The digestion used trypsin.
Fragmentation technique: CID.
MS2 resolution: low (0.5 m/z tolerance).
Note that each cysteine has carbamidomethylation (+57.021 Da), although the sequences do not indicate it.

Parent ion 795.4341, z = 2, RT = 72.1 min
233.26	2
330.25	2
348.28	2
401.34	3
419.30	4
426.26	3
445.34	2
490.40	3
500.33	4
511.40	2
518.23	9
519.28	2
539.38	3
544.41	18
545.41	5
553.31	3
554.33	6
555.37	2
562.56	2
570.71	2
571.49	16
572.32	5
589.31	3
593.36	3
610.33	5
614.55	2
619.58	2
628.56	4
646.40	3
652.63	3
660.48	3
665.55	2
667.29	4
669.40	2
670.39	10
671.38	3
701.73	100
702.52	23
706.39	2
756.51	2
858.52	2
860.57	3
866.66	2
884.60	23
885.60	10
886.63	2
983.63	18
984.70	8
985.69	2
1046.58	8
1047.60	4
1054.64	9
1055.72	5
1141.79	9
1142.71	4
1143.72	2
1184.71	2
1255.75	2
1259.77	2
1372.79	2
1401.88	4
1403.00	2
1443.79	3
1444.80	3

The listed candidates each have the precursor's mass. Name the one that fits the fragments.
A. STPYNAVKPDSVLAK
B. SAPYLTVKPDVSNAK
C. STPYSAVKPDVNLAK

Option: C; peptide: STPYSAVKPDVNLAK.

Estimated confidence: 99%
Marked peaks: 445.34 [y4], 518.23 [b5-H2O], 544.41 [y5], 545.41 [y5 isotope], 571.49 [y11(2+)], 589.31 [b6-H2O], 701.73 [y13(2+)], 706.39 [b7], 756.51 [y7], 866.66 [y8-H2O], 884.60 [y8], 885.60 [y8 isotope], 983.63 [y9], 984.70 [y9 isotope], 1046.58 [b10], 1047.60 [b10 isotope], 1054.64 [y10], 1055.72 [y10 isotope], 1141.79 [y11], 1142.71 [y11 isotope], 1259.77 [b12], 1372.79 [b13], 1401.88 [y13], 1403.00 [y13 isotope], 1443.79 [b14], 1444.80 [b14 isotope]